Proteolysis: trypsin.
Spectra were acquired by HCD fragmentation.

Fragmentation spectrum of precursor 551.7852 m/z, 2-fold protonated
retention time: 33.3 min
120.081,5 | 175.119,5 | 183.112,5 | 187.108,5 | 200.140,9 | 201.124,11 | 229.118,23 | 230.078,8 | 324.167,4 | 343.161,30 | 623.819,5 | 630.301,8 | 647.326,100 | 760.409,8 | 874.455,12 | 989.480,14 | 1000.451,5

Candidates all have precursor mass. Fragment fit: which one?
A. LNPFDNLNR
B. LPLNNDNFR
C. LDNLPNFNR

Choose C, LDNLPNFNR. Ion types: b and y; matched: 2 for A, 2 for B and 8 for C.

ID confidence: 0.99
Explained peaks: immonium F = 120.081 | y1 = 175.119 | a2 = 201.124 | b2 = 229.118 | internal-DN = 230.078 | y5^2+ = 324.167 | b3 = 343.161 | y5-NH3 = 630.301 | y5 = 647.326 | y6 = 760.409 | y7 = 874.455 | y8 = 989.480